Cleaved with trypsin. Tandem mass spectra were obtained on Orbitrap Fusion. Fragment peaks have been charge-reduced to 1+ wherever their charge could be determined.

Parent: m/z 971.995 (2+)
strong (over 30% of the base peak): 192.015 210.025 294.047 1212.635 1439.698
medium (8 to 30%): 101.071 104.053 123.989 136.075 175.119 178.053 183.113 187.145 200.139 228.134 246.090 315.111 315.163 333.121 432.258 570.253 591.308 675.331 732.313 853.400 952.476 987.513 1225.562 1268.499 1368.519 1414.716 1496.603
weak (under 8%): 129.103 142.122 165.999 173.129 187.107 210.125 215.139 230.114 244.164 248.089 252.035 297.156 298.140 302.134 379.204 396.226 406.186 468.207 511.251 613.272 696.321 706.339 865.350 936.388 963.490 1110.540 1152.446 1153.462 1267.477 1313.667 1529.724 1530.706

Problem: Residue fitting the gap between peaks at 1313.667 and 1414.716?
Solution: The difference is 101.049, which corresponds to threonine (T), residue mass 101.048.

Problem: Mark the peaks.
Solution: 1212.635: y12 | 200.139: a2 | 175.119: y1 | 228.134: b2 | 987.513: y10 | 315.163: b3 | 1414.716: y14 | 101.071: a1 | 675.331: y6 | 432.258: y4 | 1529.724: y15 | 511.251: b5-H2O | 297.156: b3-H2O | 302.134: int. SVD | 396.226: b4-H2O | 1313.667: y13 | 613.272: b6-NH3 | 963.490: precursor-NH3(2+) | 298.140: b3-NH3 | 210.125: b2-H2O

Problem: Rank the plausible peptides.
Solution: QVSVDTTPQGAAINESLGR
ID confidence: 0.99

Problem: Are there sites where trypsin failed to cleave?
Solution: No.

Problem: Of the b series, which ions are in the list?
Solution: b2 and b3.

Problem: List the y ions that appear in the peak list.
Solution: y1, y4, y6, y10, y12, y13, y14 and y15.